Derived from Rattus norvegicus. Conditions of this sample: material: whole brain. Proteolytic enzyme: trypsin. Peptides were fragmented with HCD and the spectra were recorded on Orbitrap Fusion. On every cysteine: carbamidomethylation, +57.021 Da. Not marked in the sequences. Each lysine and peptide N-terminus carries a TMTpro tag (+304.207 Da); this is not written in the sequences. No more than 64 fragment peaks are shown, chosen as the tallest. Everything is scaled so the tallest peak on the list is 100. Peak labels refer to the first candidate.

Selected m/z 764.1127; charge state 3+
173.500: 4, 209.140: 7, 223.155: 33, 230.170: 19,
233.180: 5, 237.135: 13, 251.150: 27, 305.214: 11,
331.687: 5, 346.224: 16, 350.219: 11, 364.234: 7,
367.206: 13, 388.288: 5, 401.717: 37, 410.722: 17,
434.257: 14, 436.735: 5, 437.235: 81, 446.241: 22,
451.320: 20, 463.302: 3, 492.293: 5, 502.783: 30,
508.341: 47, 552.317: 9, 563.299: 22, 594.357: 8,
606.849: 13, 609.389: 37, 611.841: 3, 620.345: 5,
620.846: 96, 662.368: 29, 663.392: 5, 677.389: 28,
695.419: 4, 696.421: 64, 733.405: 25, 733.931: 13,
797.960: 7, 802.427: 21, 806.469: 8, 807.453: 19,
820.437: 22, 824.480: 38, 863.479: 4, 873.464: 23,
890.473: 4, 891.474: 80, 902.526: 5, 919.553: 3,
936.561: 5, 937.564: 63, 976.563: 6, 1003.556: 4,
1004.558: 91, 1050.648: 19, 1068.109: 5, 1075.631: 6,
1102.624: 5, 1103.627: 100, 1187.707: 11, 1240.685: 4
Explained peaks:
451.320 y1
508.341 y2
609.389 y3
696.421 y4
824.480 y5
937.564 y6
1050.648 y7
1187.707 y8
594.357 y8^2
434.257 b1
563.299 b2
662.368 b3
733.405 b4
820.437 b5
891.474 b6
1004.558 b7
1103.627 b8
1240.685 b9
620.846 b9^2
677.389 b10^2
733.931 b11^2
797.960 b12^2
806.469 y5-18
807.453 y5-17
919.553 y6-18
802.427 b5-18
873.464 b6-18
611.841 b9-18^2
863.479 a6
976.563 a7
1075.631 a8
209.140 internal VH-28
223.155 internal HI-28
237.135 internal VH
251.150 internal HI
350.219 internal LVH
364.234 internal HIL
463.302 internal LVHI
492.293 internal HILQ
305.214 tag ion
Top hit: EEVASALVHILQSTGK
Est. probability: 99%
Modified residues: only the fixed ones; Formula: C89[13C]14H174N22[15N]4O31; Monoisotopic mass: 2289.3189 Da; Precursor error: -1.2 ppm; Share of listed intensity explained: 77%; Backbone bonds with an ion: 15 of 15; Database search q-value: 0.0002; Protein: Ras/Rap GTPase-activating protein SynGAP (Syngap1, Q9QUH6); Location: 445-460; Precursor neutral mass: 2289.316 Da